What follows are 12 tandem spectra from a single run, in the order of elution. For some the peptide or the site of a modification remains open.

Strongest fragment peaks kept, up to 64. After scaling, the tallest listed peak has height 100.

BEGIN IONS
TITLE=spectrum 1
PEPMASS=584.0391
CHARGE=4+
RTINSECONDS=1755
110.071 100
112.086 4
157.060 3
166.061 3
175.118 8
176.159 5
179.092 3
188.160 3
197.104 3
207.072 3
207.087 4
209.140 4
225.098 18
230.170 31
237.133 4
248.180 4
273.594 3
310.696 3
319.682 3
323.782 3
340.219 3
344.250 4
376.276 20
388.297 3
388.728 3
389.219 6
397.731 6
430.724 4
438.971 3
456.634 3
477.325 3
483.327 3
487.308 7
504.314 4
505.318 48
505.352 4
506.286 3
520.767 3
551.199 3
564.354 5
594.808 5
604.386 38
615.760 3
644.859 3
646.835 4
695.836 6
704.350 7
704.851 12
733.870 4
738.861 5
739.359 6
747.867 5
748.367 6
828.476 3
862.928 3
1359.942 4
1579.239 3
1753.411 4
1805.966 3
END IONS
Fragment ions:
376.28 y1
505.32 y2
604.39 y3
828.48 y5
340.22 b3^2
397.73 b4^2
487.31 y2-18
388.73 b4-18^2
389.22 b4-17^2
646.84 b9-98^2
704.35 b10-98^2
747.87 b11-98^2
197.10 internal SH-28
207.09 internal SH-18
209.14 internal HV-28
225.10 internal SH
237.13 internal HV
110.07 Imm-H
112.09 Imm-R-17
230.17 cleaved tag
704.85 b10-98^2 iso1
748.37 b11-98^2 iso1
Peptide: (tmt)-RRHDS(ph)VENSDSHVEK(tmt)
Est. probability: 55%
Could also be: (tmt)-RRHDSVENS(ph)DSHVEK(tmt) (confidence 45%)
The peaks do not settle the modification site.
Organism: Homo sapiens

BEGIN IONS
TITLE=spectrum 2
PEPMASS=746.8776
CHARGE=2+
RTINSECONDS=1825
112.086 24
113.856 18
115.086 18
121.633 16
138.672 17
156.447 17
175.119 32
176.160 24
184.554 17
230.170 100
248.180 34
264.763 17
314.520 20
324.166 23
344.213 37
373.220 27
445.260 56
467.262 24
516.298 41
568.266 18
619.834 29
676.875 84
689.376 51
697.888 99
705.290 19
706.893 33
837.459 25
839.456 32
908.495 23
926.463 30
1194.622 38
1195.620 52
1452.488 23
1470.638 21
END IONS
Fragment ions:
175.12 y1
373.22 y3
344.21 b1
445.26 b2
516.30 b3
839.46 b6-17
697.89 parent-98^2
112.09 Imm-R-17
230.17 cleaved tag
Peptide: (tmt)-NTAPSRPS(ph)PTR
Est. probability: 95%
Mass error: +0.6 ppm | Organism: Homo sapiens | Residues the ladder does not order: P4-S8, P9-T10

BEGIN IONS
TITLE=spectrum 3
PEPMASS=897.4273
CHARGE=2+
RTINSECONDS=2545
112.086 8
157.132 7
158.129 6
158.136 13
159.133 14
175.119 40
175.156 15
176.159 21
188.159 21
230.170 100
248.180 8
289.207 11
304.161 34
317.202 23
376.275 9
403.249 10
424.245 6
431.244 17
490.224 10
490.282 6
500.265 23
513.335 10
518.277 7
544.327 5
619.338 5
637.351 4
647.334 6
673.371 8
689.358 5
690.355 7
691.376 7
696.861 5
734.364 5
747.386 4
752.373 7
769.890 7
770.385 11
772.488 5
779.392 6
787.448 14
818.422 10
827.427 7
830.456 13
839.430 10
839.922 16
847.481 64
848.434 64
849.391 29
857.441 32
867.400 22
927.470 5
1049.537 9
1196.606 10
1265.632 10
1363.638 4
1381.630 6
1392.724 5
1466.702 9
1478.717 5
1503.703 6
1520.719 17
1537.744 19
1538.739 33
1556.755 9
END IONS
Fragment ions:
175.12 y1
304.16 y2
490.22 y4
847.48 y5
424.25 y5^2
1049.54 y7
1196.61 y8
317.20 b1
431.24 b2
830.46 y5-17
1265.63 y9-98
500.27 b3-98
647.33 b4-98
734.36 b5-98
849.39 b6-98
1392.72 b9-98
696.86 b9-98^2
289.21 a1
403.25 a2
848.43 parent-98^2
544.33 internal K(tmt)GE
673.37 internal K(tmt)GEE
112.09 Imm-R-17
230.17 cleaved tag
Peptide: (tmt)-SNS(ph)FSDK(tmt)GEER
Est. probability: 95%
Could also be: (tmt)-SNSFS(ph)DK(tmt)GEER (confidence 5%)
The peaks do not settle the modification site.
Mass error: +0.1 ppm | Organism: Homo sapiens | Residues the ladder does not order: S5-D6, G8-E9

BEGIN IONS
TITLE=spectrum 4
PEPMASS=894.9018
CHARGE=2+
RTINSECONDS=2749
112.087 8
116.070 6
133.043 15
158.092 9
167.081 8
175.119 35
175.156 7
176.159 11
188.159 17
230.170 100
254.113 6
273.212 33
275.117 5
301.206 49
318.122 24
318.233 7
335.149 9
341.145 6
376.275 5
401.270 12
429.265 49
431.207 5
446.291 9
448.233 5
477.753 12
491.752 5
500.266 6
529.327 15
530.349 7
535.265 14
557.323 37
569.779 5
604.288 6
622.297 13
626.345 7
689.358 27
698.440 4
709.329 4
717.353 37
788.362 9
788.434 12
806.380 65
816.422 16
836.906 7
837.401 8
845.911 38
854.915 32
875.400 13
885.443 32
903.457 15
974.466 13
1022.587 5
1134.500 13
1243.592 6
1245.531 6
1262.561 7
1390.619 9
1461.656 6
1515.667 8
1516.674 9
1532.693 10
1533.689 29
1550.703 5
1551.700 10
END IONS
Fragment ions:
175.12 y1
335.15 y2
448.23 y3
535.27 y4
622.30 y5
709.33 y6
806.38 y7
301.21 b1
429.27 b2
557.32 b3
717.35 b4
816.42 b5
158.09 y1-17
318.12 y2-17
431.21 y3-17
604.29 y5-18
875.40 y8-98
974.47 y9-98
1134.50 y10-98
1262.56 y11-98
1390.62 y12-98
885.44 b6-98
1243.59 b10-98
273.21 a1
401.27 a2
529.33 a3
689.36 a4
845.91 parent-98^2
112.09 Imm-R-17
133.04 Imm-C(cam)
230.17 cleaved tag
Peptide: (tmt)-AQQC(cam)VS(ph)PSSSLC(cam)R
Est. probability: 95%
Mass error: -0.5 ppm | Organism: Homo sapiens | Residues the ladder does not order: none

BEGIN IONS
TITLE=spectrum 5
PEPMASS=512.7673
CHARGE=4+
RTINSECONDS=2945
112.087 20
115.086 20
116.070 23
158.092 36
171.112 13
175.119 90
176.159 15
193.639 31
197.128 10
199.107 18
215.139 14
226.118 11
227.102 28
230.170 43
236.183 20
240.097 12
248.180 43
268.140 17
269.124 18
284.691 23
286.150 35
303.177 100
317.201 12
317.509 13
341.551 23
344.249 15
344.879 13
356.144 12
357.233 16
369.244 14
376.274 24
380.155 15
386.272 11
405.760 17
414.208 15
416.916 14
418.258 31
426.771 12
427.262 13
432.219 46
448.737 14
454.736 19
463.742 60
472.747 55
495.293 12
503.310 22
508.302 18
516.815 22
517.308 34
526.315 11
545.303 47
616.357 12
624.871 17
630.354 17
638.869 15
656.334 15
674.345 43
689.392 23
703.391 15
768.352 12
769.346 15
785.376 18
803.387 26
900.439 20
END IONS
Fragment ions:
175.12 y1
303.18 y2
432.22 y3
545.30 y4
674.35 y5
803.39 y6
900.44 y7
386.27 b1
193.64 b1^2
317.51 b5^3
158.09 y1-17
286.15 y2-17
414.21 y3-18
656.33 y5-18
785.38 y6-18
284.69 b3-98^2
426.77 b5-98^2
638.87 b9-98^2
703.39 b10-98^2
171.11 internal PT-28
199.11 internal PT
227.10 internal PE
356.14 internal PEE
112.09 Imm-R-17
230.17 cleaved tag
Peptide: (tmt)-RLS(ph)QRPTPEELEQR
Est. probability: 95%
Mass error: -0.7 ppm | Organism: Homo sapiens | Residues the ladder does not order: L2-R5, P6-T7

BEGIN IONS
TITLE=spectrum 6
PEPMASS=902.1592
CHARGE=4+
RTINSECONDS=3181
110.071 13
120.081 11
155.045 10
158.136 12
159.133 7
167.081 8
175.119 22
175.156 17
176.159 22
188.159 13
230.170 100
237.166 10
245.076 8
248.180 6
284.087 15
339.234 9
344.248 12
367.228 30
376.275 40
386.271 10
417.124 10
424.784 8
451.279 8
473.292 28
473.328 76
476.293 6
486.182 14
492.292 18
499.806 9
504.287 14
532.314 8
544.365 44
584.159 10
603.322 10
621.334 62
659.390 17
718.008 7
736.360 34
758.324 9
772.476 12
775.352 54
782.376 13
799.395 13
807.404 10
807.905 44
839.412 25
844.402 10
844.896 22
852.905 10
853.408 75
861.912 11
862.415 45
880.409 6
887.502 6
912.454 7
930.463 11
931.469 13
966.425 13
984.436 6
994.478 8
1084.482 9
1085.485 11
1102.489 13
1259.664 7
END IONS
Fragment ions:
376.28 y1
473.33 y2
237.17 y2^2
544.37 y3
659.39 y4
772.48 y5
887.50 y6
1259.66 y10
367.23 b1
504.29 b2
782.38 b4
984.44 b6
621.33 y10-18^2
966.43 b6-18
339.23 a1
476.29 a2
110.07 Imm-H
230.17 cleaved tag
Peptide: (tmt)-HHYDSDEK(tmt)S(ph)ET(ph)RENGVTDDLDAPK(tmt)
Est. probability: 40%
Could also be: (tmt)-HHYDS(ph)DEK(tmt)S(ph)ETRENGVTDDLDAPK(tmt) (confidence 15%); (tmt)-HHYDSDEK(tmt)S(ph)ETRENGVT(ph)DDLDAPK(tmt) (confidence 10%); (tmt)-HHYDS(ph)DEK(tmt)SET(ph)RENGVTDDLDAPK(tmt) (confidence 10%); anything else (confidence 25%)
The peaks do not settle the modification site.

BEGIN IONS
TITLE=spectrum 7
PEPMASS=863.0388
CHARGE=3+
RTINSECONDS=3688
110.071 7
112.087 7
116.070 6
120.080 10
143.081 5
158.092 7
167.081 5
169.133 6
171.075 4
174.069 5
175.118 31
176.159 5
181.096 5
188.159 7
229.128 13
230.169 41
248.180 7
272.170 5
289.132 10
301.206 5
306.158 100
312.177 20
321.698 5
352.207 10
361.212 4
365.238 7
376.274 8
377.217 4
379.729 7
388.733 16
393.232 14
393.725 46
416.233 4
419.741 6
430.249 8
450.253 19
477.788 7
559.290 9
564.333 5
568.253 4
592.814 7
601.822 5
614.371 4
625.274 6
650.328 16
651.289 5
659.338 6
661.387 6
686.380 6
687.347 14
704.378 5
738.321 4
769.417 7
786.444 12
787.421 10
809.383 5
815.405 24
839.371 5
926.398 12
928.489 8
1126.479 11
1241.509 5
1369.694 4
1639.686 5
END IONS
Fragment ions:
175.12 y1
306.16 y2
568.25 y4
393.23 b1
450.25 b2
352.21 b4^2
158.09 y1-17
289.13 y2-17
651.29 y5-64
738.32 y6-64
839.37 y7-64
926.40 y8-64
1126.48 y10-64
1241.51 y11-64
1639.69 y15-64
686.38 b4-17
786.44 b5-98
393.73 b5-98^2
592.81 b9-98^2
650.33 b10-98^2
365.24 a1
112.09 Imm-R-17
120.08 Imm-F
230.17 cleaved tag
Peptide: (tmt)-YGPRT(ph)PVSDDAESTSM(ox)FDMR
Est. probability: 85%
Could also be: anything else (confidence 15%)
Mass error: -1.0 ppm | Organism: Homo sapiens | Residues the ladder does not order: P3-R4, T5-M16, F17-D18

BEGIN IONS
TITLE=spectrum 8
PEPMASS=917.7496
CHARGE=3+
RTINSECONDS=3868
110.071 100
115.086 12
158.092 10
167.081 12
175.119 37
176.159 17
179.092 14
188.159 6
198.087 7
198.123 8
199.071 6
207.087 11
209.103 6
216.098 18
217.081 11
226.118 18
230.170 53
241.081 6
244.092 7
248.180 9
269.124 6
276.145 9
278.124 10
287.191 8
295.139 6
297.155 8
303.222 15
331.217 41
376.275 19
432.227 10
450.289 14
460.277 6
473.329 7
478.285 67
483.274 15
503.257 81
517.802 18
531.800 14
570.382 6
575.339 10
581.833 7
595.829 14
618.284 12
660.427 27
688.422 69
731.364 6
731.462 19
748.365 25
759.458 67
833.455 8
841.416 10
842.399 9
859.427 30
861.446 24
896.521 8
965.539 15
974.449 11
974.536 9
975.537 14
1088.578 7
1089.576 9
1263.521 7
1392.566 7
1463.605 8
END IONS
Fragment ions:
175.12 y1
503.26 y4
618.28 y5
731.36 y6
859.43 y7
974.45 y8
1263.52 y10
1392.57 y11
1463.61 y12
331.22 b1
478.29 b2
575.34 b3
688.42 b4
759.46 b5
896.52 b6
158.09 y1-17
841.42 y7-18
842.40 y7-17
460.28 b2-18
965.54 b7-98
483.27 b7-98^2
531.80 b8-98^2
595.83 b9-98^2
303.22 a1
450.29 a2
660.43 a4
731.46 a5
198.12 internal PQ-28
209.10 internal AH
216.10 internal DQ-28
226.12 internal PQ
244.09 internal DQ
297.16 internal PQA
110.07 Imm-H
230.17 cleaved tag
Peptide: (tmt)-TFPLAHS(ph)PQAEC(cam)EDQLDAQER
Est. probability: 99%
Mass error: +2.2 ppm | Organism: Homo sapiens | Residues the ladder does not order: S7-Q9, C12-E13, A18-E20

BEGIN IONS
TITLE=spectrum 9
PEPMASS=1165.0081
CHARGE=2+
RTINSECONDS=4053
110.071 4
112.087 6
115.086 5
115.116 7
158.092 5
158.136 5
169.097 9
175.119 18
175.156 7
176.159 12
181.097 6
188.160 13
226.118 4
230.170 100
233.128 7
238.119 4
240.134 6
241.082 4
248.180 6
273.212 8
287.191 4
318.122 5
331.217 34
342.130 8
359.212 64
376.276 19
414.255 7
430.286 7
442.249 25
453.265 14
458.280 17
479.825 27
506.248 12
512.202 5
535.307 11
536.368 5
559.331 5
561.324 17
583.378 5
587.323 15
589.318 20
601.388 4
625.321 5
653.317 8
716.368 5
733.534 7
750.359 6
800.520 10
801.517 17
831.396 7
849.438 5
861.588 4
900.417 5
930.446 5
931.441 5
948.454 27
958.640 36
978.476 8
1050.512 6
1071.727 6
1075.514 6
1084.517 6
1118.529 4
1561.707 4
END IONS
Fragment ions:
175.12 y1
948.45 y9
359.21 b1
506.25 b2
653.32 b3
158.09 y1-17
318.12 y2-17
930.45 y9-18
1118.53 y11-98
442.25 b2-64
589.32 b3-64
849.44 b5-64
978.48 b6-64
331.22 a1
625.32 a3
112.09 Imm-R-17
230.17 cleaved tag
931.44 y9-18 iso1
Peptide: (tmt)-EM(ox)FPYEAST(ph)PTGISASC(cam)R
Est. probability: 55%
Could also be: (tmt)-EM(ox)FPYEAS(ph)TPTGISASC(cam)R (confidence 25%); (tmt)-EM(ox)FPY(ph)EASTPTGISASC(cam)R (confidence 10%)
The peaks do not settle the modification site.
Organism: Homo sapiens

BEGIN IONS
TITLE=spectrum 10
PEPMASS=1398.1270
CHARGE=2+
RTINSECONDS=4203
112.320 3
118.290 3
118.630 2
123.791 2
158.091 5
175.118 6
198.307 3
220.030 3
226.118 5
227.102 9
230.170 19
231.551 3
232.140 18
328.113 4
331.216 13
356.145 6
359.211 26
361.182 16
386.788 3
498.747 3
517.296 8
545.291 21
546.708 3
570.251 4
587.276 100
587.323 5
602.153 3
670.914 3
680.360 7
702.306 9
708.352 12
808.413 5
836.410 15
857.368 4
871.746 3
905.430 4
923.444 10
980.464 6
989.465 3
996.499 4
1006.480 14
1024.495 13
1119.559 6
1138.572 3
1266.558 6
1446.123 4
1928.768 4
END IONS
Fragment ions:
175.12 y1
232.14 y2
361.18 y3
587.28 y5
702.31 y6
1266.56 y12
359.21 b1
545.29 b2
708.35 b3
836.41 b4
923.44 b5
1024.50 b6
158.09 y1-17
570.25 y5-17
905.43 b5-18
1006.48 b6-18
1119.56 b7-18
331.22 a1
517.30 a2
680.36 a3
808.41 a4
996.50 a6
226.12 internal PQ
227.10 internal PE
328.11 internal PDD
356.15 internal PEE
230.17 cleaved tag
Peptide: (tmt)-EWYQSTIPQS(ph)PSPAPDDPEEGR
Est. probability: 95%
Mass error: +2.4 ppm | Organism: Homo sapiens | Residues the ladder does not order: I7-S10, P11-D16, P18-E19

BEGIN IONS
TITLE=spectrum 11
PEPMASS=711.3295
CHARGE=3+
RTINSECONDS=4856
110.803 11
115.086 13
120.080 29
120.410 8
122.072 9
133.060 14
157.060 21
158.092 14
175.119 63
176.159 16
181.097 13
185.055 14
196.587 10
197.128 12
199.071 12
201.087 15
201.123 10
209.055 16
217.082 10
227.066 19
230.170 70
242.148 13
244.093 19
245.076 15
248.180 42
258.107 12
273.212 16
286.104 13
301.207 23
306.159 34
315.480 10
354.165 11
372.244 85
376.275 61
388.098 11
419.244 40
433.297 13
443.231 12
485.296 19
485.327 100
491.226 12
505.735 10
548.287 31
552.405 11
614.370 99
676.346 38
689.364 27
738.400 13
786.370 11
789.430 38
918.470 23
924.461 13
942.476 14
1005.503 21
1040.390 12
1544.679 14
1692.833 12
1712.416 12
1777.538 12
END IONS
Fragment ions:
175.12 y1
306.16 y2
419.24 y3
548.29 y4
676.35 y5
789.43 y6
918.47 y7
1005.50 y8
301.21 b1
372.24 b2
485.33 b3
614.37 b4
158.09 y1-17
942.48 b8-98
273.21 a1
199.07 internal SE-18
217.08 internal SE
227.07 internal ED-18
242.15 internal LQ
245.08 internal ED
258.11 internal QE
230.17 cleaved tag
Peptide: (tmt)-AALEDS(ph)SGSSELQEIMR
Est. probability: 70%
Could also be: (tmt)-AALEDSS(ph)GSSELQEIMR (confidence 25%)
The peaks do not settle the modification site.
Organism: Homo sapiens

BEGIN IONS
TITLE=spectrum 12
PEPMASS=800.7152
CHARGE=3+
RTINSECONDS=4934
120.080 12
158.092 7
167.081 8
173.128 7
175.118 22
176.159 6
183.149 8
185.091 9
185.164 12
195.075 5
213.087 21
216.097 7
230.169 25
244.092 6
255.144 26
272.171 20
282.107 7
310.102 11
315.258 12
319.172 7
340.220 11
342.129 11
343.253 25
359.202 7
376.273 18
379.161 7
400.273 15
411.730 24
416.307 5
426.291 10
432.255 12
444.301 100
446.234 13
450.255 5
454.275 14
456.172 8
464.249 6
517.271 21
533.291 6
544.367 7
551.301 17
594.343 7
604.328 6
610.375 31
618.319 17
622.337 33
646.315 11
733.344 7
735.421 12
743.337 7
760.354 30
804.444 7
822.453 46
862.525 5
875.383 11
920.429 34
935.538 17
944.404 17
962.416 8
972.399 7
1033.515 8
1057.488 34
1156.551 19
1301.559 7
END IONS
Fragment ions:
175.12 y1
272.17 y2
359.20 y3
446.23 y4
517.27 y5
646.32 y6
760.35 y7
875.38 y8
343.25 b1
444.30 b2
920.43 b6
1033.52 b7
158.09 y1-17
255.14 y2-17
743.34 y7-17
944.40 y9-98
1057.49 y10-98
1156.55 y11-98
426.29 b2-18
610.38 b4-98
822.45 b6-98
935.54 b7-98
315.26 a1
416.31 a2
167.08 internal SP-18
185.09 internal SP
213.09 internal PD
216.10 internal NE-28
244.09 internal NE
230.17 cleaved tag
Peptide: (tmt)-LTPS(ph)PDIIVLS(ph)DNEASSPR
Est. probability: 98%
Mass error: +0.5 ppm | Organism: Homo sapiens | Residues the ladder does not order: P3-D6, I8-S11

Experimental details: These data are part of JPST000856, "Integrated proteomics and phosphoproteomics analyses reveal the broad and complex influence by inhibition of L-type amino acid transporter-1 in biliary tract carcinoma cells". The sample under study is from Homo sapiens. Sample details: strain: KKU-100; material: biliary tract cancer cells; extract: IMAC phosphopeptide enrichment. Digestion: trypsin. Instrument of acquisition: Q Exactive.